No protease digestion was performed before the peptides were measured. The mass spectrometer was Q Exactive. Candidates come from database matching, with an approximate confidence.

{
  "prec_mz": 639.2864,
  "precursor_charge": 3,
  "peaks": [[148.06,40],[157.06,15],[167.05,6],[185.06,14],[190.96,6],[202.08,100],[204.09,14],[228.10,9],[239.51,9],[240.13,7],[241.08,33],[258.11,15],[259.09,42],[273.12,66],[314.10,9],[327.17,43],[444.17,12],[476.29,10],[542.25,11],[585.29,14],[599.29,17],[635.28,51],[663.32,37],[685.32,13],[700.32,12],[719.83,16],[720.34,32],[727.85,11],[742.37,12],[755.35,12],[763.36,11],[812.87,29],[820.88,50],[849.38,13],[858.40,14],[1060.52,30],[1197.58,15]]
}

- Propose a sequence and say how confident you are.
  SNAVYRAPSNHQEADQE
ID confidence: high
Next best: none close

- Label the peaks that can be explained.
  y1: 148.06
b2-NH3: 185.06
b2: 202.08
y2-H2O: 258.11
y2-NH3: 259.09
b3: 273.12
y4-H2O: 444.17
b11++: 599.29
b12++: 663.32
b13++: 727.85
b14++: 763.36
b15++: 820.88
y15-NH3++: 849.38
b10: 1060.52
b11: 1197.58

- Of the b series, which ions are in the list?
  b2, b3, b10, b11, b12, b13, b14 and b15.